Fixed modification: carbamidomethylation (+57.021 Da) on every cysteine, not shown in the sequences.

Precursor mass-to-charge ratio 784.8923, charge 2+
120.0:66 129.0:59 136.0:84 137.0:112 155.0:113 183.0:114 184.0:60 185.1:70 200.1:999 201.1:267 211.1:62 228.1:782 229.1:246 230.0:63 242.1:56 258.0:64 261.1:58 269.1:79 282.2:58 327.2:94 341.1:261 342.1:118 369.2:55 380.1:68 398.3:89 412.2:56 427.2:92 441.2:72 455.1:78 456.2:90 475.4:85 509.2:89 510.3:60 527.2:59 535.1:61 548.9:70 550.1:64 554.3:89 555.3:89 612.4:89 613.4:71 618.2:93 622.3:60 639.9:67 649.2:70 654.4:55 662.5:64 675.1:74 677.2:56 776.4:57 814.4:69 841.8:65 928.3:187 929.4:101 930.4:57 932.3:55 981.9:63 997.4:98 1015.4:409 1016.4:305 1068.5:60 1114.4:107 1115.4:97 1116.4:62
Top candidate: NILNVSGGTWEENK[Label:13C(6)15N(2)]
Confidence in the match: 99%
Mods: a heavy SILAC label on K14
Molecular formula: C61[13C]6H105N17[15N]2O24
Error: -1.4 ppm
Bonds covered: 10 of 13
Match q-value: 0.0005
From protein: Multifunctional tryptophan biosynthesis protein (TRP3, P00937)
Location: 196-209
Observed mass: 1567.770 Da
Interpreted peaks: 155.0 is y_1 | 269.1 is y_2 | 398.3 is y_3 | 527.2 is y_4 | 814.4 is y_6 | 928.3 is y_8 | 1015.4 is y_9 | 1114.4 is y_10 | 228.1 is b_2 | 341.1 is b_3 | 455.1 is b_4 | 554.3 is b_5 | 137.0 is y_1-H2O | 380.1 is y_3-H2O | 509.2 is y_4-H2O | 997.4 is y_9-H2O | 211.1 is b_2-NH3 | 200.1 is a_2 | 427.2 is a_4 | 929.4 is y_8 13C | 1016.4 is y_9 13C

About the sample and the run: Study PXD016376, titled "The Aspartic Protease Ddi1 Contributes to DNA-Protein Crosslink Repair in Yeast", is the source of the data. Sample source (organism): Saccharomyces cerevisiae. Sample conditions: material: chromatin fraction. The digesting enzyme was trypsin. The fragmentation method was HCD, and the measurements were made on Orbitrap Fusion. Fragment masses are of low resolution, good to about 0.5 m/z.